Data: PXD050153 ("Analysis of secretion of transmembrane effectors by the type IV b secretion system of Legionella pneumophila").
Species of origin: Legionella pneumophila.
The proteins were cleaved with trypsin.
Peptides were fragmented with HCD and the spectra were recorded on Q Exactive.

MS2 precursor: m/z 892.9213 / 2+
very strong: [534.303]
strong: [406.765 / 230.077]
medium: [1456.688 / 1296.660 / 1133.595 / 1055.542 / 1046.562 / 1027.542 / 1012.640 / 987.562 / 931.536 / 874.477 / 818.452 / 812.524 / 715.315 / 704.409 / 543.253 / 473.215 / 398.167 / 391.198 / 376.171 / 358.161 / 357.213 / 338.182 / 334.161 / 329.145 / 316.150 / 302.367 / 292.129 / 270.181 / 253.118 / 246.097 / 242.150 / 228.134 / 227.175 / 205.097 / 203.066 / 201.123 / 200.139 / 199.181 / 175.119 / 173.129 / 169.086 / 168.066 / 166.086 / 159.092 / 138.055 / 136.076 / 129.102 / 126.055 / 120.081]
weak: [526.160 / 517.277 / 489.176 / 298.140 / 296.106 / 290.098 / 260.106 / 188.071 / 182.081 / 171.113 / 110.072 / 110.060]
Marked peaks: 175.12 y1+ +R; 338.18 y2+ +Y; 534.30 y4+ +PV; 704.41 y6+ +GI; 818.45 y7+ +N; 931.54 y8+ +L; 1046.56 y9+ +D; 1133.60 y10+ +S; 1296.66 y11+ +Y; 1456.69 y12+ +C[Carbamidomethyl]; 230.08 b2+ +DN; 329.15 b3+ +V; 489.18 b4+ +C[Carbamidomethyl]; 517.28 y4-NH3+; 171.11 GI internal; 200.14 LN-CO internal; 203.07 SD internal; 228.13 LN internal; 260.11 VC[Carbamidomethyl] internal; 298.14 SDL-H2O internal; 316.15 SDL internal; 526.16 C[Carbamidomethyl]YSD internal; 136.08 immonium Y
Putative peptide: DNVC[Carbamidomethyl]YSDLNGIPVYR (secure)
PTMs: carbamidomethylation on C4
Precursor error: +4.5 ppm
Bonds covered: 11 of 14
Order not shown by the fragments: D1-N2, G10-I11, P12-V13